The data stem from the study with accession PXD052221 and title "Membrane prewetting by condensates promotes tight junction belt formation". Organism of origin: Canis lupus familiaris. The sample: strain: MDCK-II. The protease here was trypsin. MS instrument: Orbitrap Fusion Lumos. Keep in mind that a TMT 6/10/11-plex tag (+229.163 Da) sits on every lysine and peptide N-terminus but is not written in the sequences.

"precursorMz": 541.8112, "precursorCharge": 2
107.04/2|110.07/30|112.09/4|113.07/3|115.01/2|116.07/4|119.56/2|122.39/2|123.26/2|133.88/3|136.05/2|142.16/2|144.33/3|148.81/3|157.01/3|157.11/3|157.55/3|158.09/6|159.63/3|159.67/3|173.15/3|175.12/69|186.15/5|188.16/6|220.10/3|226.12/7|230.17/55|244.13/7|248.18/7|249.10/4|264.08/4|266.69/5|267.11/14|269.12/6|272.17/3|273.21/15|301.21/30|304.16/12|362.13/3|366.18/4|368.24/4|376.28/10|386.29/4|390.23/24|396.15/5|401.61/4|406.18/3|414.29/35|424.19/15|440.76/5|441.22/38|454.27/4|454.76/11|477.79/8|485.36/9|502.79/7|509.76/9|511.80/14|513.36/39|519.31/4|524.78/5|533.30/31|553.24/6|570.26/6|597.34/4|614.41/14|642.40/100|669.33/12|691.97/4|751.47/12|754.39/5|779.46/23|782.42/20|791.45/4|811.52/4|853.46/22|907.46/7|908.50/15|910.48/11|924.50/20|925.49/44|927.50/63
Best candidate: ALVEHER
Confidence in the match: 0.99
Close rivals: none close
Modified residues: only the fixed ones; Calculated mass: 1081.6083 Da; Precursor mass error: -0.4 ppm; Share of listed intensity explained: 65%; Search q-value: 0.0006; Measured neutral mass: 1081.608 Da
Fragment assignments: y1 +R 175.12 | y2 +E 304.16 | y3 +H 441.22 | y4 +E 570.26 | y5 +V 669.33 | y6 +L 782.42 | b1 +A 301.21 | b2 +L 414.29 | b3 +V 513.36 | b4 +E 642.40 | b5 +H 779.46 | b5^2+ 390.23 | b6 +E 908.50 | b6^2+ 454.76 | y1-H2O 157.11 | y1-NH3 158.09 | y3-NH3 424.19 | y4-NH3 553.24 | a1 273.21 | a2 386.29 | a3 485.36 | a4 614.41 | a5 751.47 | precursor-NH3^2+ 533.30 | int. EH-H2O 249.10 | int. EH 267.11 | int. VEH 366.18 | int. EHE 396.15 | immonium H 110.07 | immonium R-NH3 112.09 | tag ion 230.17